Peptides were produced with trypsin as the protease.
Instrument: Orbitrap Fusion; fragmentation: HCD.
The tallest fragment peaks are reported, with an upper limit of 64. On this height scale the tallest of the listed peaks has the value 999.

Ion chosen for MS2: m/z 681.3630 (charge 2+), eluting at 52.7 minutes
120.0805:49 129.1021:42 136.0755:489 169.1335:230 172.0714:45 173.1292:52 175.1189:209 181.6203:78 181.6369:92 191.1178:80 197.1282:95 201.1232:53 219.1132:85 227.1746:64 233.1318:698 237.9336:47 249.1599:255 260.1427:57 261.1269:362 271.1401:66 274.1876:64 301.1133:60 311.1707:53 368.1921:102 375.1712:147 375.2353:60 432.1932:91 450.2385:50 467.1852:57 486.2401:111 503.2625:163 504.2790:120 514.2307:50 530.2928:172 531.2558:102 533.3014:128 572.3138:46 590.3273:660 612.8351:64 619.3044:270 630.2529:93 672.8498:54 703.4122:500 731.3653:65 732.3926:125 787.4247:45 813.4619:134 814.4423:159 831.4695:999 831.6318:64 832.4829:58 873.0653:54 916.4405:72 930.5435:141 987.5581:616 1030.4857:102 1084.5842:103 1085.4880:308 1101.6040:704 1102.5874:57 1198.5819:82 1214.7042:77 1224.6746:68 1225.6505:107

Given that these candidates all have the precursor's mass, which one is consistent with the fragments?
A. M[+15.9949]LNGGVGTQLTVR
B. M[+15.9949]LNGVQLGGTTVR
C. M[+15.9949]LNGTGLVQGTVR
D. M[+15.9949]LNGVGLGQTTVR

Candidate B. b and y ions matched in the spectrum: 10 for A, 14 for B, 10 for C and 12 for D.

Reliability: 0.99
Fragment assignments:
- y1, 175.1189
- y2, 274.1876
- y3, 375.2353
- y5, 533.3014
- y6, 590.3273
- y7, 703.4122
- y8, 831.4695
- y9, 930.5435
- y10, 987.5581
- y11, 1101.6040
- b2, 261.1269
- b3, 375.1712
- b4, 432.1932
- b5, 531.2558
- y6-H2O, 572.3138
- y8-H2O, 813.4619
- y8-NH3, 814.4423
- y11-NH3, 1084.5842
- b2-CH4SO, 197.1282
- b3-CH4SO, 311.1707
- b4-CH4SO, 368.1921
- b5-NH3, 514.2307
- a2, 233.1318
- a5, 503.2625
- prec-NH3^2, 672.8498
- internal-NG, 172.0714
- internal-TV-CO, 173.1292
- internal-TV, 201.1232
- internal-NGV, 271.1401